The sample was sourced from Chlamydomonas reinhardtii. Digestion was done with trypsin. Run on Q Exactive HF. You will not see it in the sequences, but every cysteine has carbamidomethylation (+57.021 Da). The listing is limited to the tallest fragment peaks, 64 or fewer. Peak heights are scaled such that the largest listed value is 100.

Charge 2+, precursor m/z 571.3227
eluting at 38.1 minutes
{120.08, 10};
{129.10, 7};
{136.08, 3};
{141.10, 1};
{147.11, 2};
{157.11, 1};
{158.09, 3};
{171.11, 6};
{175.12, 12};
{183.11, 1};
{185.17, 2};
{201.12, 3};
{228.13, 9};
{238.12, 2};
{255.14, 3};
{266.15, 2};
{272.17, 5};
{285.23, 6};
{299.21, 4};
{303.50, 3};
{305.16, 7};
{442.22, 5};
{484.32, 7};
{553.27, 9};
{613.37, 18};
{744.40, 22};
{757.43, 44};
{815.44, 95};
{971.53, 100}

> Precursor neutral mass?
1140.631 Da, i.e. (m/z − 1.00728) × 2.

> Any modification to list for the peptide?
No reportable modification.

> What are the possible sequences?
AVGVAMEVIPR, high

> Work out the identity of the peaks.
157.11	y1-H2O
158.09	y1-NH3
171.11	b2
175.12	y1
228.13	b3
255.14	y2-NH3
272.17	y2
484.32	y4
613.37	y5
744.40	y6
815.44	y7
971.53	y9

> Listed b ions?
b2 and b3.

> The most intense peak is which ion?
The peak at m/z 971.53 belongs to y9, i.e. the last 9 residues (GVAMEVIPR), charge 1+.

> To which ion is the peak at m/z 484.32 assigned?
m/z 484.32 is labelled y4, which refers to the last 4 residues (VIPR), charge 1+.

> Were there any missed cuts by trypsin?
Missed cleavages: none.